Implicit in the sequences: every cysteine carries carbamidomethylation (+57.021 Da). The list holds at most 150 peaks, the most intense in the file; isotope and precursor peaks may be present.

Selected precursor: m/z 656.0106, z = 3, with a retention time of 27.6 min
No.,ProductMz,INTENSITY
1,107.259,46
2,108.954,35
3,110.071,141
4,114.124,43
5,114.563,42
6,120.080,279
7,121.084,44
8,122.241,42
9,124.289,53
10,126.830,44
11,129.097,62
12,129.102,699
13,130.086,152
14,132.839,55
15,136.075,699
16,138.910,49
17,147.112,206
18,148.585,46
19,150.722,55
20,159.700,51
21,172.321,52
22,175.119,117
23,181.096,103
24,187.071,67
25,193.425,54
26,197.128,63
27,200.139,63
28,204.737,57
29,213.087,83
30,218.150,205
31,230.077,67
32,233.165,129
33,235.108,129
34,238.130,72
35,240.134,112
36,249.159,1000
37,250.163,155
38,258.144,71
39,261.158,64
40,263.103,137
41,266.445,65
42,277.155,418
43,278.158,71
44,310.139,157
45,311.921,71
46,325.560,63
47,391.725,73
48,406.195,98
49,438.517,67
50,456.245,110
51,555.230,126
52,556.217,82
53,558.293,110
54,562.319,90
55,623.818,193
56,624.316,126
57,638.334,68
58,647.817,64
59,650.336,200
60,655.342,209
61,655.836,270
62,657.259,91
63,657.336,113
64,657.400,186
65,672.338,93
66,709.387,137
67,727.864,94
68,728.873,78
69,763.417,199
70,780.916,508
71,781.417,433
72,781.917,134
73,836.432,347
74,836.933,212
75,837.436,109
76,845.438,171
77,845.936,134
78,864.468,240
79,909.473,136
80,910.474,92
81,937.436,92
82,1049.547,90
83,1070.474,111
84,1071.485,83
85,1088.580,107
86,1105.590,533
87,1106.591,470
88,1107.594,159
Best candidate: YLEPTEKPVAEFKTDAK
Assignment confidence: 99%
Mods: none; Chemical formula: C90H140N20O29; Share of listed intensity explained: 62%; Bond coverage: 8 of 16; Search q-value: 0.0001
Identified fragments: [(249.159, "a2"), (129.102, "y1-H2O"), (136.075, "immonium Y"), (1105.590, "y10"), (780.916, "y14 2+"), (1106.591, "y10 isotope"), (781.417, "y14 2+ isotope"), (277.155, "b2"), (836.432, "y15-H2O 2+"), (120.080, "immonium F"), (836.933, "y15-H2O 2+ isotope"), (147.112, "y1"), (218.150, "y2"), (650.336, "p-NH3 3+"), (845.438, "y15 2+"), (1107.594, "y10 2nd isotope"), (250.163, "a2 isotope"), (130.086, "y1-NH3"), (709.387, "y6"), (909.473, "y8"), (845.936, "y15 2+ isotope"), (781.917, "y14 2+ 2nd isotope"), (240.134, "EK-H2O internal"), (456.245, "PTEK internal"), (837.436, "y15-H2O 2+ 2nd isotope"), (406.195, "b3"), (910.474, "y8 isotope"), (562.319, "y5"), (258.144, "EK internal"), (278.158, "b2 isotope"), (187.071, "DA internal"), (197.128, "PV internal"), (200.139, "y2-H2O"), (121.084, "immonium F isotope")]

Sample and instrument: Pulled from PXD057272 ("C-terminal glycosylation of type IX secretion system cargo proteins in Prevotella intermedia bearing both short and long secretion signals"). Sample species: Prevotella intermedia ATCC 25611 = DSM 20706. The sample: strain: ATCC 25611; medium: brain-heart infusion and tryptic soy broth with hemin, vitamin K and cysteine; time: 24 h growth. Proteins were proteolysed with trypsin. Which instrument? Orbitrap Fusion Lumos.